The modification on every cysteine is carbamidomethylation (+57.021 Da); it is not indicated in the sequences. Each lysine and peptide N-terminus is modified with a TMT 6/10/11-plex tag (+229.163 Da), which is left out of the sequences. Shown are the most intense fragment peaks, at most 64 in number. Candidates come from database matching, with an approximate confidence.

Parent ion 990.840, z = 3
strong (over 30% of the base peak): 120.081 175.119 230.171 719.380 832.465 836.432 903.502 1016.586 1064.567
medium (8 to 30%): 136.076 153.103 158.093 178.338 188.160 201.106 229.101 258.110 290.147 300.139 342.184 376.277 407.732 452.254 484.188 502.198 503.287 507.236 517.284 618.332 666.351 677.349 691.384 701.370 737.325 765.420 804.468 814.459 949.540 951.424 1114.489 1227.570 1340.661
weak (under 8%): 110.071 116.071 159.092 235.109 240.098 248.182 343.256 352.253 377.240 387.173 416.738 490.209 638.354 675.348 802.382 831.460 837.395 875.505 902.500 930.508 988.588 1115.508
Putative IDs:
* GTETTLALPMASDLLLYDVTENSMR (99%)
Formula: C125[13C]4H213N30[15N]O44S2; Calculated mass: 2969.4929 Da; Intensity explained: 62%; Bond coverage: 13 of 24; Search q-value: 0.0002; Order not shown by the fragments: G1-E3, P9-L14, D18-V19, T20-E21, N22-M24
Marked peaks: b7 at 903.502, cleaved tag at 230.171, b8 at 1016.586, b5 at 719.380, b6 at 832.465, y1 at 175.119, int PM-28 at 201.106, int PM at 229.101, y9 at 1114.489, b5-18 at 701.370, int PMASD at 502.198, int PMA at 300.139, y4 at 507.236, y10 at 1227.570, b4 at 618.332, b3 at 517.284, a6 at 804.468, y8 at 951.424, y11 at 1340.661, immonium Y at 136.076, y1-17 at 158.093, int LPM at 342.184, b6-18 at 814.459, a5 at 691.384, y6 at 737.325, a7 at 875.505, y4-17 at 490.209, a8 at 988.588, int PMAS at 387.173

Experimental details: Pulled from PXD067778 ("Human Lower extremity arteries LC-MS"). Sample source (organism): Homo sapiens. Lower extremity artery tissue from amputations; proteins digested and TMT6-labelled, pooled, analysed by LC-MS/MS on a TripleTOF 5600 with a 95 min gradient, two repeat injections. Experimental condition: material: lower extremity artery. The proteins underwent trypsin digestion. Data were collected with HCD fragmentation on TripleTOF 5600.